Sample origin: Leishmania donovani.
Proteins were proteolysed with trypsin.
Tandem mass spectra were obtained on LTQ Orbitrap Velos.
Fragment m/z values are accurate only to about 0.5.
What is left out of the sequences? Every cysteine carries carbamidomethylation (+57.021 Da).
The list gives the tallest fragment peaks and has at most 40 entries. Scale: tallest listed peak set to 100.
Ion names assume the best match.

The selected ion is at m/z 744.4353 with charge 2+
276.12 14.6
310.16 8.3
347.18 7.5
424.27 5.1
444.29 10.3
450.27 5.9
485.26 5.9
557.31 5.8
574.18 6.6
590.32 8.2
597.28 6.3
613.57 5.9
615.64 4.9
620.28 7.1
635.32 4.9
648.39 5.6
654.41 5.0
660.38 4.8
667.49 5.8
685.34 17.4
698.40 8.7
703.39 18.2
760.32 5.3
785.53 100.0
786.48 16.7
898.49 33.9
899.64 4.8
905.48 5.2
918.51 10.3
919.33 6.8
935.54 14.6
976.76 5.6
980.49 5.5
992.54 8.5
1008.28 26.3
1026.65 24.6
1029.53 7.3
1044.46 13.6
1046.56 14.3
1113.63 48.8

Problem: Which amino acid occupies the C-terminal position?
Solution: Arginine, symbol R.

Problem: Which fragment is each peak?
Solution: 785.53 = y7 | 1113.63 = y10 | 898.49 = y8 | 1026.65 = y9 | 703.39 = b7 | 685.34 = b7-H2O | 786.48 = y7 isotope | 276.12 = b3 | 1044.46 = b10 | 444.29 = y4 | 590.32 = b6 | 347.18 = a4 | 635.32 = y12^2 | 899.64 = y8 isotope

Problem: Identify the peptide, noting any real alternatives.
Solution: AFGVSQLPMIGVLR - strong

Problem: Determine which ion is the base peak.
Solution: m/z 785.53 corresponds to y7, i.e. the last 7 residues (PMIGVLR), charge 1+.